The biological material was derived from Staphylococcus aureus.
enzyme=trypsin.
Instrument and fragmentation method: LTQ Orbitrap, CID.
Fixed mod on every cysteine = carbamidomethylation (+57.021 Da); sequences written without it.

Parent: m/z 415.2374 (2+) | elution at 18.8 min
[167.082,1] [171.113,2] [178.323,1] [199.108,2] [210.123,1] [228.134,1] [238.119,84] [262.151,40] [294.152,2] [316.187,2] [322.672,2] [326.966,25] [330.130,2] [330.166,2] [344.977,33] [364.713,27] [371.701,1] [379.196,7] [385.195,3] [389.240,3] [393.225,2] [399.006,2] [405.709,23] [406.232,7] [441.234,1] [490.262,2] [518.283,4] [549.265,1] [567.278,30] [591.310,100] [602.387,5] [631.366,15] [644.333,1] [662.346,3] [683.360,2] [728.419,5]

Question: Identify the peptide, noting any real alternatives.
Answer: TPLEIEK
Assignment confidence: secure

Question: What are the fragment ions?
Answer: 364.713 -> y6 2+; 631.366 -> y5; 406.232 -> p-H2O 2+; 728.419 -> y6; 518.283 -> y4; 389.240 -> y3; 683.360 -> b6; 199.108 -> b2; 171.113 -> a2; 316.187 -> y5 2+; 441.234 -> b4

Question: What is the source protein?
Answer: Adenosylmethionine-8-amino-7-oxononanoate aminotransferase (bioA, A0AAW4Y811), residues 392 to 398; number of other genes with the same peptide: 10.

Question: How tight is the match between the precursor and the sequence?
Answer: The calculated m/z comes out at 415.2369, for an error of +1.2 ppm.